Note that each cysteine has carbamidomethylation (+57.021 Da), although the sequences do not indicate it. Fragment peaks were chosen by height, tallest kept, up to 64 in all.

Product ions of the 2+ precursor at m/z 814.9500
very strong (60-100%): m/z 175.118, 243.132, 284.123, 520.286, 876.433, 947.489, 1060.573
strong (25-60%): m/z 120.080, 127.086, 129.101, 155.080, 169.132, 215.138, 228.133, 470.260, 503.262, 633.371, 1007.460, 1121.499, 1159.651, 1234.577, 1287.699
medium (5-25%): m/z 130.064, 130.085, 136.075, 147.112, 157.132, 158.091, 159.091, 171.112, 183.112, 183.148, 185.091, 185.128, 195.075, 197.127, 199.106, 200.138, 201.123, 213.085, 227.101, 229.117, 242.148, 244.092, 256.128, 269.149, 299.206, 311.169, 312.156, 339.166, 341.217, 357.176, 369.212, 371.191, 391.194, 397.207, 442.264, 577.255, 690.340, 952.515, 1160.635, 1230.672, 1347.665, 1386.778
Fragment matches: 175.118: y1+ +R; 520.286: y4+ +PTF; 633.371: y5+ +I; 947.489: y8+ +ANE; 1060.573: y9+ +L; 1159.651: y10+ +V; 1230.672: y11+ +A; 1287.699: y12+ +G; 1386.778: y13+ +V; 243.132: b2+ +LE; 470.260: b5+ +VGA; 158.091: y1-NH3+; 503.262: y4-NH3+; 215.138: a2+; 442.264: a5+; 157.132: internal-LA-CO; 171.112: internal-AV; 185.128: internal-LA; 199.106: internal-PT; 201.123: internal-EV-CO; 228.133: internal-VGA; 229.117: internal-EV; 244.092: internal-NE; 339.166: internal-NEI-H2O; 341.217: internal-GAVL; 357.176: internal-NEI; 120.080: immonium F
Candidate sequences:
1) LEVGAVLANEIPTFR 99%
Chemical formula: C74H121N19O22 | Calculated monoisotopic mass: 1627.8934 Da | Precursor mass error: -4.9 ppm | Matched intensity: 54% | Bonds covered: 9 of 14 | Organism: Nitrospira moscoviensis | Measured neutral mass: 1627.885 Da | Order not shown by the fragments: L1-E2, A8-E10, P12-F14

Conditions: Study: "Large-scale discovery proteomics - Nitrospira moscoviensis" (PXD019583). Taxon: Nitrospira moscoviensis. Sample details: run type: fraction series; strain: M-1; genome: NZ_CP011801.1; material: cells; medium: NOB mineral salts medium with nitrite; setting: membrane bioreactor, steady state; extract: soluble protein fraction, high pH reversed-phase fractionated; fraction: high pH fraction 6. The proteins underwent trypsin digestion. Acquisition was done on Q Exactive.